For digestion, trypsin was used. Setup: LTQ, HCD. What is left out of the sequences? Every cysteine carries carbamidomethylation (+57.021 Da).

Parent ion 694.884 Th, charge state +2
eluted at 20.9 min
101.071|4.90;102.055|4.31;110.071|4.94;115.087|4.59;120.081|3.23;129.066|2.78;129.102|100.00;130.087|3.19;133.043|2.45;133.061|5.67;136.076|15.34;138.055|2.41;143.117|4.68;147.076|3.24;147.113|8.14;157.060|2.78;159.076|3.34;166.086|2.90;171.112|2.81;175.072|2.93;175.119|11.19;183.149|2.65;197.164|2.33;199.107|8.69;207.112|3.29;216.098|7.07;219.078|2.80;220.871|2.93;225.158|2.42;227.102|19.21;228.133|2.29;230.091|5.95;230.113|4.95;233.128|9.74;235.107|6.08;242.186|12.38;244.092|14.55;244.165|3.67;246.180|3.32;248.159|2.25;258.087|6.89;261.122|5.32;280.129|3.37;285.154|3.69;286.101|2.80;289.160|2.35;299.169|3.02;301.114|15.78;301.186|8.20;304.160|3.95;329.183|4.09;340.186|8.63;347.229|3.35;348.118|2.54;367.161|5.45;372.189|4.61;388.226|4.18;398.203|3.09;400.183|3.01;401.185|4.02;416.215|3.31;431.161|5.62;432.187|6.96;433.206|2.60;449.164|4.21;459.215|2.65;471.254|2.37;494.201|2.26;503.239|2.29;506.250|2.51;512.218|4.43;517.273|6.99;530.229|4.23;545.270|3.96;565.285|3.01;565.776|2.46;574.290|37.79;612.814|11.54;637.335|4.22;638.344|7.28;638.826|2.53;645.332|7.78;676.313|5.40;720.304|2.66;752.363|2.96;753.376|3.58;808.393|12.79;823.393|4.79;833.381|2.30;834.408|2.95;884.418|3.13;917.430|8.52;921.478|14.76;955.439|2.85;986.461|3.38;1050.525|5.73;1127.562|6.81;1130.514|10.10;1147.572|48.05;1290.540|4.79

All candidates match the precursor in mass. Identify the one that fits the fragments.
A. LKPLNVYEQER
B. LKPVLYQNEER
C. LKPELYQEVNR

Candidate C, LKPELYQEVNR. Matched b and y fragment ions: 8 for A, 8 for B and 12 for C.

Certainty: 0.99
Assigned peaks:
| m/z | ion |
|---|---|
| 101.07 | Imm-Q |
| 102.06 | Imm-E |
| 136.08 | Imm-Y |
| 175.12 | y1 |
| 225.16 | b2-NH3 |
| 242.19 | b2 |
| 289.16 | y2 |
| 340.19 | internal PEL |
| 388.23 | y3 |
| 517.27 | y4 |
| 565.29 | y9-H2O²⁺ |
| 565.78 | y9-NH3²⁺ |
| 574.29 | y9²⁺ |
| 638.34 | y10²⁺ |
| 645.33 | y5 |
| 808.39 | y6 |
| 921.48 | y7 |
| 1050.53 | y8 |
| 1147.57 | y9 |